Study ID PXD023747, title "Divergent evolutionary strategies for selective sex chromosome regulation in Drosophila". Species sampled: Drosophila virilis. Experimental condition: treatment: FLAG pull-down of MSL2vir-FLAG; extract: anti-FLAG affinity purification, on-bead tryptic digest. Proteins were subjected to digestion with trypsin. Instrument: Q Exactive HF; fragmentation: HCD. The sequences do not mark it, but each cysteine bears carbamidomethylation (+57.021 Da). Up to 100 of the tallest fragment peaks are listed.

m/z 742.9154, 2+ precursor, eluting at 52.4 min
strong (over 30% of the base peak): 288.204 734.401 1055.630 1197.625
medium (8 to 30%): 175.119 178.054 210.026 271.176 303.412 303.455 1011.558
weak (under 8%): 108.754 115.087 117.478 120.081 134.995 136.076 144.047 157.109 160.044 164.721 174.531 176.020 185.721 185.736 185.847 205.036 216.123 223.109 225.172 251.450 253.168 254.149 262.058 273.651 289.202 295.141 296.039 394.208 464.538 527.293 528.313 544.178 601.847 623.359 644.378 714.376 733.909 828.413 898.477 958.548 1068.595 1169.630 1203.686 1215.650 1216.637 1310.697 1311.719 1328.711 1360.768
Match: RIQELNSGIGELR [high]
PTMs: none; Precursor mass error: +3.7 ppm; Observed mass: 1483.816 Da; Order not fixed by the main ion series: Q3-E4, L5-S7
Peak assignments:
- 175.12: y1
- 288.20: y2
- 644.38: y6
- 958.55: y9
- 1215.65: y11
- 1328.71: y12
- 527.29: b4
- 898.48: b8
- 1011.56: b9
- 1068.60: b10
- 1197.63: b11
- 1310.70: b12
- 157.11: y1-H2O
- 271.18: y2-NH3
- 714.38: y7-NH3
- 828.41: y8-NH3
- 253.17: b2-NH3
- 623.36: b5-NH3
- 1169.63: a11
- 733.91: parent-H2O²⁺
- 734.40: parent-NH3²⁺